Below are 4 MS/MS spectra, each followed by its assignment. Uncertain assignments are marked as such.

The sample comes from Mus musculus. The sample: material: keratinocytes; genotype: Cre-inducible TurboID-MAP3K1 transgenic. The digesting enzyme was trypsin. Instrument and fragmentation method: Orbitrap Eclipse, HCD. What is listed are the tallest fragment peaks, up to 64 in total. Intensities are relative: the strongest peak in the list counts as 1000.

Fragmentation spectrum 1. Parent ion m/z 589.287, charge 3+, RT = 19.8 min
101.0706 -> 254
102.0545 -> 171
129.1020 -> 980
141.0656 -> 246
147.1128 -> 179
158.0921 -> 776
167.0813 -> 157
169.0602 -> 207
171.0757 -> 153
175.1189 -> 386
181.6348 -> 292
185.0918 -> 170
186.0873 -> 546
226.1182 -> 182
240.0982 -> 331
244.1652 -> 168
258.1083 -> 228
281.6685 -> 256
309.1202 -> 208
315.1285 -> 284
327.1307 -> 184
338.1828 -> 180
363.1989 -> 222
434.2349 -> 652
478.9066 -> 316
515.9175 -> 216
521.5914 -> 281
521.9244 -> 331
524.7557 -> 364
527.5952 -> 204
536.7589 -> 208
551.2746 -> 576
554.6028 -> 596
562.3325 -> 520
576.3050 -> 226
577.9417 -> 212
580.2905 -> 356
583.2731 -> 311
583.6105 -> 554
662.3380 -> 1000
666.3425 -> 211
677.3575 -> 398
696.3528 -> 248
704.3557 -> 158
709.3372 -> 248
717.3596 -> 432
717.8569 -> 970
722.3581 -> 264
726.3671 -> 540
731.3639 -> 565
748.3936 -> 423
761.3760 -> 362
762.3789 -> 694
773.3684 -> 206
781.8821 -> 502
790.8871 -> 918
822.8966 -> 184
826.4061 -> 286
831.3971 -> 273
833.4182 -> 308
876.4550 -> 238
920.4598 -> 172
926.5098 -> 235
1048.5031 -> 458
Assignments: y11 2+ 662.34; y12-NH3 2+ 717.86; y13 2+ 790.89; a2 158.09; y4 434.23; y14 3+ 551.27; y7-NH3 731.36; parent-NH3 3+ 583.61; b2 186.09; y12 2+ 726.37; y5 562.33; y13-H2O 2+ 781.88; y9 1048.50; y12-H2O 2+ 717.36; y7 748.39; y6 677.36; y1 175.12; y9 2+ 524.76; y10-NH3 2+ 580.29; int(EQ-H2O) 240.10; y14 2+ 826.41; b3 315.13; y5 2+ 281.67; imm. Q 101.07; y8 876.46; int(EQ) 258.11; y3 363.20; b2-NH3 169.06; y13 3+ 527.60; imm. E 102.05
Suggested sequence: NAEQFKD[Carbamidomethyl]QADKASTR
Probability: 0.90
Competing matches: none
Monoisotopic mass: 1764.8391 Da | Share of listed intensity explained: 59% | Measured neutral mass: 1764.839 Da | Order not shown by the fragments: F5-K6, S13-T14

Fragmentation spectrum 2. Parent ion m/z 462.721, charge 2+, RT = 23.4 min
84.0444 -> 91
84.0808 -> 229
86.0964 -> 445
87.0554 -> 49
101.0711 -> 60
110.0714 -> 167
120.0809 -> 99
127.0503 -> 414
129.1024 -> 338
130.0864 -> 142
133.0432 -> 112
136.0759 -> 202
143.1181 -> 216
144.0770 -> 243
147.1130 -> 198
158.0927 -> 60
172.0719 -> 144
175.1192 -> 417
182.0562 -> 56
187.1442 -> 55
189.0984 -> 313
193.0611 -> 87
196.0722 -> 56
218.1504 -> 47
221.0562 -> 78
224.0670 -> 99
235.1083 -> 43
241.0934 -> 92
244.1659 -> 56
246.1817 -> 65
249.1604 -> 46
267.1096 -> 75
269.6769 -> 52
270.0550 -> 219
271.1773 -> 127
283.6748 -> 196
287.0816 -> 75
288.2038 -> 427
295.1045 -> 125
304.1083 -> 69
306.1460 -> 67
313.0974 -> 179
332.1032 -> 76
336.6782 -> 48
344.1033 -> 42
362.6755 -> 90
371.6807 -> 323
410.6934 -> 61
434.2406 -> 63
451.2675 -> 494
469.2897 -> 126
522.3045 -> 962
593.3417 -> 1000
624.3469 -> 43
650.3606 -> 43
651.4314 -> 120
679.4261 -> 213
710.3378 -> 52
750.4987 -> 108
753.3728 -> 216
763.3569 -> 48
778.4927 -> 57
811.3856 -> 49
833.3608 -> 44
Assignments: y5 593.34; y4 522.30; y3 451.27; imm. L/I 86.10; y2 288.20; y1 175.12; a1 144.08; y6 753.37; imm. Y 136.08; b1 172.07; y2-NH3 271.18; imm. C(cam) 133.04; b2 332.10; a2 304.11; int(AAY) 306.15; y3-NH3 434.24; y1-NH3 158.09; imm. N 87.06; int(AY) 235.11
Suggested sequence: [Carbamidomethyl]-NC[Carbamidomethyl]AAYLR
Probability: 0.90
Competing matches: none
Monoisotopic mass: 923.4283 Da | Share of listed intensity explained: 49% | Measured neutral mass: 923.427 Da | Order not shown by the fragments: none

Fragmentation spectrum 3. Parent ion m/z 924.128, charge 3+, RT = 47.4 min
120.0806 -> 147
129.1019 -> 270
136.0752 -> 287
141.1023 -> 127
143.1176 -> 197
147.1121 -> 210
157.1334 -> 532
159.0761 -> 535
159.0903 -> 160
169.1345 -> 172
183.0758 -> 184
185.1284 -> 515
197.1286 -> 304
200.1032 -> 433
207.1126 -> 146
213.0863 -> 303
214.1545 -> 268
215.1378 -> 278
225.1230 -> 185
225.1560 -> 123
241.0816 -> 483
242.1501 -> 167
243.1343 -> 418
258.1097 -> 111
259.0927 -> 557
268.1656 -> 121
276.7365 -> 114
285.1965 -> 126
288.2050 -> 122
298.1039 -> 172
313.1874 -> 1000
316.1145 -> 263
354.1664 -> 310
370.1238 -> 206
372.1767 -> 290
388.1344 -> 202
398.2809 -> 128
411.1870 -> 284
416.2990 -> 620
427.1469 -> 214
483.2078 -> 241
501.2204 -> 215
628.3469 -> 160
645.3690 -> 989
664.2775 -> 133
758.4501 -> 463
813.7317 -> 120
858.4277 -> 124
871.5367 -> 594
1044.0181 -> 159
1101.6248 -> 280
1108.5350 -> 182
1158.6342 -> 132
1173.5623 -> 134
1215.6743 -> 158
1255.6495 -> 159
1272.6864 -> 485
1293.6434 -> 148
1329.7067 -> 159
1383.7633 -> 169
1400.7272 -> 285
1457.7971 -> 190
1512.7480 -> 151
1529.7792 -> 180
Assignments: b3 313.19; y5 645.37; y3 416.30; y7 871.54; int(EE) 259.09; a2 157.13; b2 185.13; y11 1272.69; int(EE-H2O) 241.08; y6 758.45; int(AQ) 200.10; int(LE) 243.13; int(LEE-H2O) 354.17; int(LEE) 372.18; y12 1400.73; y9 1101.62; int(LE-CO) 215.14; y1-H2O 129.10; int(QL-CO) 214.15; int(EE[Carbamidomethyl]) 316.11; int(LEEE) 501.22; y1 147.11; int(EEE-H2O) 370.12; int(EEE) 388.13; int(LE-H2O) 225.12; y18 2+ 1108.54; y13 1529.78; int(EE[Carbamidomethyl]-H2O) 298.10; int(QL) 242.15; y5-NH3 628.35; y17 2+ 1044.02; y11-NH3 1255.65; y10 1215.67; y13-NH3 1512.75; y21 2+ 1293.64; a3 285.20; y14 2+ 858.43; int(EQ) 258.11
Suggested sequence: IAQLEEELEE[Carbamidomethyl]EQGNTELINDRLK
Probability: 0.60
Competing matches: IAQLEEELEEE[Carbamidomethyl]QGNTELINDRLK, probability 0.15; IAQLEEE[Carbamidomethyl]LEEEQGNTELINDRLK, probability 0.05; IAQLEEELE[Carbamidomethyl]EEQGNTELINDRLK, probability 0.05
Measured neutral mass: 2769.362 Da

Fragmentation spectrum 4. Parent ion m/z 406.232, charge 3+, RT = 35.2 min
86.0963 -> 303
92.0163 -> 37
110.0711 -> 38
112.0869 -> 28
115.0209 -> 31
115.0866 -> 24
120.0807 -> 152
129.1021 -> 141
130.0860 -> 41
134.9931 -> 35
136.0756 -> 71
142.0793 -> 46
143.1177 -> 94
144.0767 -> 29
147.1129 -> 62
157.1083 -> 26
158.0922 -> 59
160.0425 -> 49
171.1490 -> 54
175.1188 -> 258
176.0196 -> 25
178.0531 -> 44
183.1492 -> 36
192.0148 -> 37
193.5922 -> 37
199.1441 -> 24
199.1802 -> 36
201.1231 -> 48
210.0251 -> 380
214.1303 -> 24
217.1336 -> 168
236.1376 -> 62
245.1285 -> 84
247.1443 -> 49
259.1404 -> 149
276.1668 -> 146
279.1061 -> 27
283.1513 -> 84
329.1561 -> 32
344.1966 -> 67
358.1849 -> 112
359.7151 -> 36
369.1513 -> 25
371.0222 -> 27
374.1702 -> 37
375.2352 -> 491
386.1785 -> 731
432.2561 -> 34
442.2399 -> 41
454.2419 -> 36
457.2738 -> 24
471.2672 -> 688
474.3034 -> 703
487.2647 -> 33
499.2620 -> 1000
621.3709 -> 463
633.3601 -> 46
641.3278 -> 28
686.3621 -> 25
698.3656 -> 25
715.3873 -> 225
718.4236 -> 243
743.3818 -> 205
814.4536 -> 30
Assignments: b4 499.26; b3 386.18; y4 474.30; b8 2+ 471.27; y3 375.24; y5 621.37; imm. L/I 86.10; y1 175.12; y6 718.42; a6 715.39; b6 743.38; int(PF-CO) 217.13; imm. F 120.08; y2-NH3 259.14; y2 276.17; a3 358.18; int(PF) 245.13; int(PFV) 344.20; y1-NH3 158.09; int(VV-CO) 171.15; int(FV) 247.14; int(VT) 201.12; b3 2+ 193.59; y6 2+ 359.72; imm. R-NH3 112.09; y1-H2O 157.11; b3-NH3 369.15; int(VV) 199.14; y4-NH3 457.27; b1 214.13
Suggested sequence: [Carbamidomethyl]-RGDLPFVVTR
Probability: 0.65
Competing matches: RGD[Carbamidomethyl]LPFVVTR, probability 0.25
Measured neutral mass: 1215.674 Da